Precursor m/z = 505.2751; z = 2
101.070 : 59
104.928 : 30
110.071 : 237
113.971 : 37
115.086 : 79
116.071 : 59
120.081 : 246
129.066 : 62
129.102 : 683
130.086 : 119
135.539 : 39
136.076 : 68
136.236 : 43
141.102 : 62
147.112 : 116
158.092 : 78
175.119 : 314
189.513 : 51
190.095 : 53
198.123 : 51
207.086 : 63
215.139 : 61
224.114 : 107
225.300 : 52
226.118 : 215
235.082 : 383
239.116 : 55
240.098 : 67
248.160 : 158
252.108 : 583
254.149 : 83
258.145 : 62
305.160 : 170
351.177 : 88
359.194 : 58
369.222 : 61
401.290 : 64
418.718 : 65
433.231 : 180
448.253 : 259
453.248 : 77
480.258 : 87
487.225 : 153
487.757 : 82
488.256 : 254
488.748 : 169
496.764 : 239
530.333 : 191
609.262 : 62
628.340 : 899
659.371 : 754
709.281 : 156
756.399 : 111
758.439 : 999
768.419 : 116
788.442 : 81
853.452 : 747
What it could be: {"NHVEELLR": "99%"}
Chemical formula: C43H72N14O14; Theoretical neutral mass: 1008.5352 Da; Precursor error: +0.4 ppm; Matched intensity: 42%; Bonds covered: 6 of 7; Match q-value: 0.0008; Measured neutral mass: 1008.536 Da
Identified fragments:
- Imm-H, 110.071
- y1-NH3, 158.092
- y1, 175.119
- a2, 224.114
- b2-NH3, 235.082
- b2, 252.108
- b3, 351.177
- y3, 401.290
- y7++, 448.253
- parent-NH3++, 496.764
- y4, 530.333
- b5, 609.262
- y5, 659.371
- y6, 758.439

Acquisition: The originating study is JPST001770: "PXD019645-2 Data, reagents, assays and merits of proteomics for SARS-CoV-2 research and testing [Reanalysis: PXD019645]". The digest was prepared with trypsin. Instrument: Orbitrap Fusion Lumos.